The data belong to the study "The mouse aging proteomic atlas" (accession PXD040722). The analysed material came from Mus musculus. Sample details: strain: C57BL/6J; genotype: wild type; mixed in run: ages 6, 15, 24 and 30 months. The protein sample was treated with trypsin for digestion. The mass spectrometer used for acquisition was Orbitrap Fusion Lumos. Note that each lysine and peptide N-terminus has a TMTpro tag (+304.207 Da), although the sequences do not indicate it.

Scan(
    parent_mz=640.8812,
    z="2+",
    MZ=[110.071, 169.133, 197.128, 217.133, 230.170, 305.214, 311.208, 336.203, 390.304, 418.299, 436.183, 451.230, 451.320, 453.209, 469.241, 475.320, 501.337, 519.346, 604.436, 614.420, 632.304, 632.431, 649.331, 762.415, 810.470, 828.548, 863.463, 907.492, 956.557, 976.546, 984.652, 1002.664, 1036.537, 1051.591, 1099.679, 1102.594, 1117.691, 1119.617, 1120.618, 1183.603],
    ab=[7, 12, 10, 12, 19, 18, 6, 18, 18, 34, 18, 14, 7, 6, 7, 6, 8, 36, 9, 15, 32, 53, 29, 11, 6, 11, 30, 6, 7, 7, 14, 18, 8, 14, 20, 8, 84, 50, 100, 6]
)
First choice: ITIPVRDY (0.99)
Formula: C53[13C]7H98N12[15N]2O16; Monoisotopic mass: 1279.7461 Da; Bonds covered: 6 of 7; Species: Mus musculus; Order not shown by the fragments: P4-V5
Assigned peaks:
mz,ion
632.43,b3
519.35,b2
418.30,b1
632.30,y5-NH3
863.46,y7
649.33,y5
1099.68,b7
390.30,a1
436.18,y3-NH3
305.21,cleaved tag
614.42,b3-H2O
984.65,b6
169.13,int. PV-CO
828.55,b5
762.42,y6
197.13,int. PV
604.44,a3
501.34,b2-H2O
453.21,y3